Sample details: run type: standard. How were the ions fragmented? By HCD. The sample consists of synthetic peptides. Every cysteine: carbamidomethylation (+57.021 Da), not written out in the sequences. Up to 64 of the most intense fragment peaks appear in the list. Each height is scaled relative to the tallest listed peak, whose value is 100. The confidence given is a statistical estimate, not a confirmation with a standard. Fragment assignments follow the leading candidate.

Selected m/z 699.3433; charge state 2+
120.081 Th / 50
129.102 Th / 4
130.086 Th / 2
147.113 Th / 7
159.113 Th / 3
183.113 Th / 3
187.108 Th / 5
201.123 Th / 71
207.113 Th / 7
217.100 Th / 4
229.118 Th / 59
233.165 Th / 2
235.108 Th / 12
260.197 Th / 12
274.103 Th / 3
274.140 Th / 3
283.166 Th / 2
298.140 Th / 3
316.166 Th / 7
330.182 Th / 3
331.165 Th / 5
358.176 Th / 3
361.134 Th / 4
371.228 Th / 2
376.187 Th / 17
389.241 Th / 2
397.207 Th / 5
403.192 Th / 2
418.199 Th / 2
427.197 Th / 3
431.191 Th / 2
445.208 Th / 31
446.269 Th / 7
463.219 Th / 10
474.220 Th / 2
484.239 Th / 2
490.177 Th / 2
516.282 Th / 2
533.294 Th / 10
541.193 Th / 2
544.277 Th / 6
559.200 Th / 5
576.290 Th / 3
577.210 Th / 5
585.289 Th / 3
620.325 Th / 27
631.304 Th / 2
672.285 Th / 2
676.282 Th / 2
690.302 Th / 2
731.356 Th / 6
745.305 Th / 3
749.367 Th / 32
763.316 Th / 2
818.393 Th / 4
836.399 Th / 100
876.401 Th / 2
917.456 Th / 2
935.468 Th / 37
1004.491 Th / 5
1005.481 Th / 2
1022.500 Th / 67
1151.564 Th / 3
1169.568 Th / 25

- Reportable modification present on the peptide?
  The answer is no.

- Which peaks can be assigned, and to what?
  836.399: y8; 201.123: a2; 1022.500: y10; 229.118: b2; 120.081: imm(F); 935.468: y9; 749.367: y7; 445.208: b4-H2O; 620.325: y6; 1169.568: y11; 376.187: b3; 260.197: y2; 235.108: FS internal; 533.294: y5; 463.219: b4; 207.113: FS-CO internal; 147.113: y1; 544.277: b5-H2O; 731.356: y7-H2O; 1004.491: y10-H2O; 187.108: SV internal; 818.393: y8-H2O; 361.134: ESSG internal; 129.102: y1-H2O; 358.176: b3-H2O; 585.289: y11^2+; 274.103: SGE internal; 1151.564: y11-H2O; 159.113: SV-CO internal; 274.140: SVS internal; 917.456: y9-H2O; 1005.481: y10-NH3; 130.086: y1-NH3; 371.228: y3-H2O; 389.241: y3; 631.304: b6-H2O

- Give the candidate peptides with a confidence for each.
  * DLFSVSESSGEIK, probability 0.99

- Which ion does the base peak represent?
  The peak at m/z 836.399 comes from y8, that is, the last 8 residues (SESSGEIK), charge 1+.